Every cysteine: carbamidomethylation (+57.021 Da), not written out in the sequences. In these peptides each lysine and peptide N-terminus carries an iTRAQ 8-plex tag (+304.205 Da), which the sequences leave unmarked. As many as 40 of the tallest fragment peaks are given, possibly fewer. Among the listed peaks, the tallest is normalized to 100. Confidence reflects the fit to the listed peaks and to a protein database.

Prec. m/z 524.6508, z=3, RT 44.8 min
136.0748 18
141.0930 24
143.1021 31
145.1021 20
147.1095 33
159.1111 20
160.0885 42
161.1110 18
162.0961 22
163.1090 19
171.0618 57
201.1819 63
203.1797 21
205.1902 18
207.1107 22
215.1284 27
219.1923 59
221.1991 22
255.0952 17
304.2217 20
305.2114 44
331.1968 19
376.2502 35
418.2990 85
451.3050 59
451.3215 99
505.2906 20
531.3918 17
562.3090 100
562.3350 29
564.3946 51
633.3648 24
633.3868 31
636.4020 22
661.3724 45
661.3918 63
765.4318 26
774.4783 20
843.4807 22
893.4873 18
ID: AEGVLSFLK - probable
PTMs: only the fixed ones | Theoretical neutral mass: 1570.9544 Da | Precursor mass error: -15.1 ppm | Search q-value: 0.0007 | Protein's organism: Mus musculus | Observed mass: 1570.931 Da
Peak identities: 305.21 [whole tag], 376.25 [b1], 451.32 [y1], 505.29 [b2], 562.31 [b3], 564.39 [y2], 633.39 [a4], 661.39 [b4], 774.48 [b5], 843.48 [b6-H2O]

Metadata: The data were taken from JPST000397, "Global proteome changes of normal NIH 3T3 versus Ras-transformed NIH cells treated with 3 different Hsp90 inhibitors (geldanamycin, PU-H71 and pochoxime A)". The biological source of the sample is Mus musculus. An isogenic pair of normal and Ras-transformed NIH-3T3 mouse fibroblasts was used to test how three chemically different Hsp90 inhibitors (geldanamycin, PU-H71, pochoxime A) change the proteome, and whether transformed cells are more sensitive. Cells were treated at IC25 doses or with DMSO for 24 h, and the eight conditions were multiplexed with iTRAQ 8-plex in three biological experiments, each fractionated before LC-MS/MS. The sample: material: cultured fibroblast cells; time: 24 h treatment; medium: DMEM with 10% fetal bovine serum; mixed in run: normal NIH-3T3 and Ras-transformed NIH-3T3 cells treated with vehicle (DMSO), geldanamycin, PU-H71 or pochoxime A. The peptides come from proteins digested with trypsin. The instrument in this experiment was TripleTOF 5600.